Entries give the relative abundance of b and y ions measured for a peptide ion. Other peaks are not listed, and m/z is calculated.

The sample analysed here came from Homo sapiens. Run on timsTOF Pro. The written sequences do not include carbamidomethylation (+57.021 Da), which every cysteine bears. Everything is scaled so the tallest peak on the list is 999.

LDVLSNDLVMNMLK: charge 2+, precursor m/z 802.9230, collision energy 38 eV
328.187 = 788 b3
391.237 = 837 y3
441.271 = 601 b4
505.280 = 430 y4
528.303 = 999 b5
636.321 = 577 y5
642.346 = 536 b6
735.389 = 634 y6
757.373 = 609 b7
848.473 = 845 y7
963.500 = 666 y8
1077.543 = 292 y9
1164.575 = 666 y10
1214.609 = 366 b11
1277.659 = 244 y11

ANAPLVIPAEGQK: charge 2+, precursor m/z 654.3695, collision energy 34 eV
467.261 = 549 b5
532.273 = 175 y5
629.325 = 999 y6
679.414 = 599 b7
742.409 = 587 y7
841.478 = 412 y8
954.562 = 406 y9
1051.615 = 606 y10

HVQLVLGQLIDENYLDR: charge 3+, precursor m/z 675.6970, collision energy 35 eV
365.193 = 411 b3
403.230 = 841 y3
438.259 = 607 b8 2+
478.277 = 651 b4
494.801 = 645 b9 2+
566.293 = 727 y4
577.346 = 550 b5
680.336 = 588 y5
690.430 = 544 b6
747.451 = 379 b7
809.379 = 999 y6
875.510 = 835 b8
924.406 = 702 y7
988.594 = 455 b9
1037.490 = 405 y8
1150.574 = 329 y9

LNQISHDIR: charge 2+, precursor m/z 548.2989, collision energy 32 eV
288.203 = 697 y2
356.193 = 518 b3
540.289 = 376 y4
627.321 = 900 y5
740.405 = 999 y6
808.395 = 493 b7
868.464 = 561 y7
982.506 = 579 y8

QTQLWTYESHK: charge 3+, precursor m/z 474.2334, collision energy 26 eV
332.158 = 323 y5 2+
358.172 = 999 b3
371.204 = 476 y3
471.256 = 225 b4
500.246 = 421 y4
532.264 = 731 y8 2+
663.310 = 255 y5
764.357 = 306 y6
950.437 = 221 y7

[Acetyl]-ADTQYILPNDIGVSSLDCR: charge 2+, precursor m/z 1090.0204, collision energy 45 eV
330.130 = 390 b3
458.188 = 650 b4
621.251 = 681 b5
650.293 = 287 y5
734.336 = 430 b6
737.325 = 999 y6
836.393 = 399 y7
847.420 = 157 b7
893.415 = 488 y8
1006.499 = 237 y9
1121.526 = 242 y10
1332.621 = 475 y12
1445.705 = 170 y13

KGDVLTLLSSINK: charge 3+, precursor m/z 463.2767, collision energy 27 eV
261.156 = 614 y2
374.240 = 937 y3
461.272 = 833 y4
513.303 = 812 b5
548.304 = 853 y5
614.351 = 677 b6
661.388 = 958 y6
727.435 = 968 b7
774.472 = 999 y7
875.520 = 958 y8

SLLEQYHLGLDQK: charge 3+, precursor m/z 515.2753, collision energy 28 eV
275.171 = 651 y2
390.198 = 380 y3
405.727 = 615 y7 2+
443.250 = 357 b4
487.259 = 741 y8 2+
503.282 = 366 y4
551.288 = 416 y9 2+
560.304 = 434 y5
615.809 = 633 y10 2+
672.351 = 339 y11 2+
673.388 = 999 y6
699.357 = 384 b12 2+
810.447 = 628 y7
973.510 = 425 y8
1101.569 = 488 y9
1230.611 = 271 y10

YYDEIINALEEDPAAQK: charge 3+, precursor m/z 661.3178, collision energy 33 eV
346.208 = 696 y3
417.246 = 367 y4
514.298 = 999 y5
571.203 = 401 b4
629.325 = 509 y6
684.288 = 176 b5
758.368 = 362 y7
797.372 = 696 b6
828.410 = 568 y15 2+
887.411 = 519 y8
911.415 = 274 b7
982.452 = 480 b8
1000.495 = 367 y9

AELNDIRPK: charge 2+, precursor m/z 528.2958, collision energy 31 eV
400.267 = 435 y3
513.351 = 999 y4
628.378 = 660 y5
742.421 = 948 y6
812.426 = 564 b7
855.505 = 293 y7
984.547 = 395 y8

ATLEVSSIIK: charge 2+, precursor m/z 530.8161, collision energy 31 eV
260.197 = 616 y2
460.313 = 470 y4
547.345 = 416 y5
646.413 = 659 y6
775.456 = 999 y7
888.540 = 697 y8
989.588 = 324 y9

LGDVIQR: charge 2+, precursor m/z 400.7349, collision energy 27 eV
286.140 = 400 b3
385.208 = 456 b4
498.292 = 253 b5
515.330 = 405 y4
630.357 = 400 y5
687.378 = 999 y6